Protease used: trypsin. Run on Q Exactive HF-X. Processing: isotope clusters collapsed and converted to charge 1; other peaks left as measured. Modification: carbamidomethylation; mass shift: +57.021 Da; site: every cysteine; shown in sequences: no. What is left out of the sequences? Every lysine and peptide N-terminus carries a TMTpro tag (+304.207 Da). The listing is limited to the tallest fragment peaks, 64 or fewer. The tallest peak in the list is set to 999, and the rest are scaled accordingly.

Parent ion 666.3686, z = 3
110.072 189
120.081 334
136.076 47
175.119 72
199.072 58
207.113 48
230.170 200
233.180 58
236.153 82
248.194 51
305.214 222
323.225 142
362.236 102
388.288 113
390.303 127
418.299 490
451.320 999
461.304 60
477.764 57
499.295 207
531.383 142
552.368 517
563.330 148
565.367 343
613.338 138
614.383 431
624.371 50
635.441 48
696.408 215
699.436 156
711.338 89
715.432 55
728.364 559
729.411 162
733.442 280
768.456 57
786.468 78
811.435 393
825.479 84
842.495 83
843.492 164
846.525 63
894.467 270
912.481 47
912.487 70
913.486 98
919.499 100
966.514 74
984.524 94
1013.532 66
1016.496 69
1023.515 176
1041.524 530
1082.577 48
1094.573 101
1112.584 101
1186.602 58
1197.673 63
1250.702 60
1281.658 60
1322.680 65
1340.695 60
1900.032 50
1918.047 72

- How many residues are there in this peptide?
  It has 12 residues.

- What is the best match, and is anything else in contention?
  IFMDTELGSFTK
Confidence in the match: secure

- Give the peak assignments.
  y1 451.320; b6 1041.524; y2 552.368; b1 418.299; b4 811.435; b2 565.367; immonium F 120.081; b5-H2O 894.467; tag ion 305.214; b3 696.408; b6-H2O 1023.515; y5 843.492; y3 699.436; a1 390.303; y5-H2O 825.479; y4 786.468; a6 1013.532; y4-H2O 768.456; b5 912.481